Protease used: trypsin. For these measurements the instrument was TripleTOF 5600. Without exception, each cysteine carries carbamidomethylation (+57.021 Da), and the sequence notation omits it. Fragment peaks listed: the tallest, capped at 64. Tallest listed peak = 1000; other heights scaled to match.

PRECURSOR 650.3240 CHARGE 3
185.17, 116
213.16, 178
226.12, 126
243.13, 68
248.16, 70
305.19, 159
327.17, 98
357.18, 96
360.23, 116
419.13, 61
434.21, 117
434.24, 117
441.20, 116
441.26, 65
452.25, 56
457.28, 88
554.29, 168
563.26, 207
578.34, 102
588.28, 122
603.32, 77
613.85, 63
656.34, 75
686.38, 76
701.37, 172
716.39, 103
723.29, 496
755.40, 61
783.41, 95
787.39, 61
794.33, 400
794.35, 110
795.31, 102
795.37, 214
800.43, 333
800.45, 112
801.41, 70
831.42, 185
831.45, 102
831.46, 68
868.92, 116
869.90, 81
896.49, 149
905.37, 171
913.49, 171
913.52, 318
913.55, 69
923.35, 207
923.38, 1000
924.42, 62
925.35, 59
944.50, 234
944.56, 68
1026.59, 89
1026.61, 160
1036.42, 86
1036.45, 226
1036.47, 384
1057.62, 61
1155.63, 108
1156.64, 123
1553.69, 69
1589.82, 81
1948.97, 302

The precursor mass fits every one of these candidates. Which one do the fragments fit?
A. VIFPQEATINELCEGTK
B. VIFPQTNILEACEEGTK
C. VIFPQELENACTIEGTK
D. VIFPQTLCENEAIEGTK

Candidate B: VIFPQTNILEACEEGTK. b and y ions matched in the spectrum: 6 for A, 16 for B, 6 for C and 7 for D.

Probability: 99%
Peak annotations:
- 213.16: b2
- 226.12: PQ internal
- 305.19: y3
- 360.23: b3
- 457.28: b4
- 554.29: PQTNI internal
- 563.26: y5
- 686.38: b6
- 723.29: y6
- 783.41: b7-NH3
- 794.33: y7
- 795.37: y14^2+
- 800.43: b7
- 868.92: y15^2+
- 896.49: b8-NH3
- 905.37: y8-H2O
- 913.52: b8
- 923.38: y8
- 1026.59: b9
- 1036.47: y9
- 1155.63: b10
- 1156.64: b10 isotope
- 1948.97: precursor